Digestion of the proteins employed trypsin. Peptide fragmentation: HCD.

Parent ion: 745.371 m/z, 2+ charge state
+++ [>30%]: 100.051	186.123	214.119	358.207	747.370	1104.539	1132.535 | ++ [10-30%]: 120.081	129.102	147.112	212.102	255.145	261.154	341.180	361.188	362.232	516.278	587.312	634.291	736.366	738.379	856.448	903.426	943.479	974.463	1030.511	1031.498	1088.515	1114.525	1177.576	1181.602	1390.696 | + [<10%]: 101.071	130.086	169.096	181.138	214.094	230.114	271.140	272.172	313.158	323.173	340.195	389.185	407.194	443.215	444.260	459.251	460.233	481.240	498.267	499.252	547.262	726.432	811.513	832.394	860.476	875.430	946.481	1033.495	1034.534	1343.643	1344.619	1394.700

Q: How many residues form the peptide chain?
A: Peptide length = 15 residues.

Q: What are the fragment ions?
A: 120.081 -> Imm-F, 129.102 -> y1-H2O, 130.086 -> y1-NH3, 147.112 -> y1, 186.123 -> int NV-CO, 212.102 -> int PN, 214.119 -> int NV, 230.114 -> int AGT, 261.154 -> y2, 340.195 -> y3-H2O, 341.180 -> y3-NH3, 358.207 -> y3, 361.188 -> int NVF, 459.251 -> y4, 498.267 -> y5-H2O, 499.252 -> y5-NH3, 516.278 -> y5, 547.262 -> b5, 587.312 -> y6, 634.291 -> b6, 736.366 -> precursor-H2O++, 832.394 -> b8, 856.448 -> y9, 875.430 -> a9, 903.426 -> b9, 943.479 -> y10, 974.463 -> b10, 1030.511 -> y11, 1031.498 -> b11, 1104.539 -> a12, 1114.525 -> b12-H2O, 1132.535 -> b12, 1177.576 -> y12, 1343.643 -> b14, 1390.696 -> y14

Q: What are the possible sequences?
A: [Acetyl]-GNVFSSPTAAGTPNK (very likely)

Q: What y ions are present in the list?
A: y1, y2, y3, y4, y5, y6, y9, y10, y11, y12 and y14.

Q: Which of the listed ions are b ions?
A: b5, b6, b8, b9, b10, b11, b12 and b14.

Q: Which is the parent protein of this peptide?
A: Caldesmon (CALD1, Q05682), residues 719 to 733.